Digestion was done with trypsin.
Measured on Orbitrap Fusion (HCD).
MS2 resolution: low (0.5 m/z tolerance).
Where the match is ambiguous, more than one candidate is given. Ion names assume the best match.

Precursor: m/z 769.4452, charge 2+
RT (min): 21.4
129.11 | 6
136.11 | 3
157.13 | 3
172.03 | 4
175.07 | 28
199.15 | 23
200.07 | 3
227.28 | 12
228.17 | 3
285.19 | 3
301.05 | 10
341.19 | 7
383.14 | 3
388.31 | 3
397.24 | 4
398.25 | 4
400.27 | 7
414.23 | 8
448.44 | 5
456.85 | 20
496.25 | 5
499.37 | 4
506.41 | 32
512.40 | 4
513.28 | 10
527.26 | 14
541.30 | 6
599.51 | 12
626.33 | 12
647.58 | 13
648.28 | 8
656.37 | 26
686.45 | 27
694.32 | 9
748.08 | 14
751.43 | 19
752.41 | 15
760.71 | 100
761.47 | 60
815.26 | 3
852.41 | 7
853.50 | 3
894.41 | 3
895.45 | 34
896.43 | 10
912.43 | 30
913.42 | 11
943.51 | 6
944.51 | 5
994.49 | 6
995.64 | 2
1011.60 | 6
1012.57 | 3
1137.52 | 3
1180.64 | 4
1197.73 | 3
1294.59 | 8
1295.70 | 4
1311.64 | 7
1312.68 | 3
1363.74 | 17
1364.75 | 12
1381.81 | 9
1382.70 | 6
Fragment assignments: precursor-H2O++ at 760.71, y8-NH3 at 895.45, y9++ at 506.41, y8 at 912.43, y1 at 175.07, y6 at 686.45, y12++ at 656.37, a2 at 199.15, y8++ at 456.85, b13 at 1363.74, b5 at 527.26, y12-H2O++ at 647.58, b6 at 626.33, y11++ at 599.51, b2 at 227.28, b13 iso1 at 1364.75, y8 iso1 at 913.42, y8-NH3 iso1 at 896.43, y12-NH3 at 1294.59, b3 at 341.19, b8 at 852.41, y12 at 1311.64, y9 at 1011.60, y12-NH3 iso1 at 1295.70, y11-NH3 at 1180.64, b4 at 398.25, y1-H2O at 157.13, y9 iso1 at 1012.57, y3 at 388.31, y11 at 1197.73, y12 iso1 at 1312.68, b8 iso1 at 853.50, y8-H2O at 894.41
Ranking:
1) IINGEVPEGLKGRR - very high, 99%
PTMs: none | Elemental formula: C66H116N22O20 | Precursor error: +1.4 ppm | Intensity explained: 67% | Bond coverage: 8 of 13 | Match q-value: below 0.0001 | Order not fixed by the main ion series: P7-E8, G9-K11, G12-R13